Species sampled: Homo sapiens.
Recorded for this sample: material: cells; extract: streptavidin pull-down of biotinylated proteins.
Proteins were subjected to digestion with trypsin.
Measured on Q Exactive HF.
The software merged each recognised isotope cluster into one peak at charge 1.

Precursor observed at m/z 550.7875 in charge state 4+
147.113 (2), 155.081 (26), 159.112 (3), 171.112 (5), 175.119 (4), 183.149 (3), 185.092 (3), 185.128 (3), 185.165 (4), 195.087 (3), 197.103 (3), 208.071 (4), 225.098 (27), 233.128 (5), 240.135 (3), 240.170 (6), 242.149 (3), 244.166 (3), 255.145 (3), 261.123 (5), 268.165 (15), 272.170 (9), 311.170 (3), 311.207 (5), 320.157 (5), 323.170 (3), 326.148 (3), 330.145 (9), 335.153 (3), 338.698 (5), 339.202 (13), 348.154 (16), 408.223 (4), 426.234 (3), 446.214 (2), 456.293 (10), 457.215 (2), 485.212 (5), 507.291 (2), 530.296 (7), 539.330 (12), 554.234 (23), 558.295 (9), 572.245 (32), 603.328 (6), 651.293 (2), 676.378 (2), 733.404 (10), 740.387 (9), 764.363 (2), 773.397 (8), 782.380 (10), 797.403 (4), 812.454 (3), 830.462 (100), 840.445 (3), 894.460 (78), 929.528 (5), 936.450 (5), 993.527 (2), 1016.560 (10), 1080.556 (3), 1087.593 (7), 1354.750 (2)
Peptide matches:
* SHPYSPLPGLASVPGHM[Oxidation]ALPR | 0.99
Modified residues: oxidation on M17 | Bonds covered: 15 of 20 | Protein match: Fos-related antigen 2 (FOSL2, P15408) | Residues: 79-99
Assigned peaks: 175.119 y1; 272.170 y2; 456.293 y4; 603.328 y5; 740.387 y6; 797.403 y7; 894.460 y8; 993.527 y9; 1080.556 y10; 225.098 b2; 485.212 b4; 572.245 b5; 335.153 b6(2+); 782.380 b7; 936.450 b9; 255.145 y2-17; 539.330 y5-64; 733.404 y7-64; 830.462 y8-64; 929.528 y9-64; 1016.560 y10-64; 1087.593 y11-64; 1354.750 y14-64; 554.234 b5-18; 651.293 b6-18; 326.148 b6-18(2+); 764.363 b7-18; 197.103 a2; 457.215 a4; 155.081 internal PG; 171.112 internal GL; 185.092 internal SP; 185.128 internal LA; 195.087 internal GH; 233.128 internal PY-28; 242.149 internal GLA; 261.123 internal PY; 268.165 internal LPG; 330.145 internal PYS-18; 339.202 internal PGLA; 348.154 internal PYS; 426.234 internal PGLAS; 558.295 internal PYSPL